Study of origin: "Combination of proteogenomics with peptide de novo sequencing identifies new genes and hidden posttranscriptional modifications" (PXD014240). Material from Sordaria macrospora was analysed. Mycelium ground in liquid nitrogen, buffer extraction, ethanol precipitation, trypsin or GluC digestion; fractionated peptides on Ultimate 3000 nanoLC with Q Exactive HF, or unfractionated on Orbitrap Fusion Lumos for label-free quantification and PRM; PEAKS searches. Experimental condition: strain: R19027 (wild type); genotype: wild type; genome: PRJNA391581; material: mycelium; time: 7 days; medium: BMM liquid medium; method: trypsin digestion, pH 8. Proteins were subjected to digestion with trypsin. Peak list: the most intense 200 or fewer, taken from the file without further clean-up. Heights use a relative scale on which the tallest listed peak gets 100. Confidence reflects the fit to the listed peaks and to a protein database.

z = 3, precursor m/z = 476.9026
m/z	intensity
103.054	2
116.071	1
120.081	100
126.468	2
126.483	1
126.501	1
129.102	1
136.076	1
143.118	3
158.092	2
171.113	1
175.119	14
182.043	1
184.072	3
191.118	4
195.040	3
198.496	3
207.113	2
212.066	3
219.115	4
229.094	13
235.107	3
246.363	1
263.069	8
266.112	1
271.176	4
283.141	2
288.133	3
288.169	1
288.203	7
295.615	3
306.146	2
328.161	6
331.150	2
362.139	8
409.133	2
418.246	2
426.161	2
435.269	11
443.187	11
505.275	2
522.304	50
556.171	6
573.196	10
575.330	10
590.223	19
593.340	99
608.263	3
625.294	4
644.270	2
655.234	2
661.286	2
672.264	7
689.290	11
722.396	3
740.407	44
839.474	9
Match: NNVDM(ox)VFASFIR
Probability: 99%
Could also be: none in contention
Modified residues: oxidation on M5; Elemental formula: C63H97N17O19S; Theoretical neutral mass: 1427.6867 Da; Bond coverage: 10 of 11; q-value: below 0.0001; Species: Sordaria macrospora
Identified fragments: 175.119 y1 +R, 288.203 y2 +I, 435.269 y3 +F, 522.304 y4 +S, 593.340 y5 +A, 740.407 y6 +F, 839.474 y7 +V, 229.094 b2 +NN, 328.161 b3 +V, 443.187 b4 +D, 590.223 b5 +M(ox), 689.290 b6 +V, 158.092 y1-17, 271.176 y2-17, 418.246 y3-17, 505.275 y4-17, 575.330 y5-18, 288.169 y5-18^2+, 722.396 y6-18, 212.066 b2-17, 426.161 b4-17, 573.196 b5-17, 625.294 b6-64, 672.264 b6-17, 207.113 int. SF-28, 235.107 int. SF, 263.069 int. DM(ox), 288.133 int. FAS-18, 306.146 int. FAS, 362.139 int. VDM(ox), 120.081 imm. F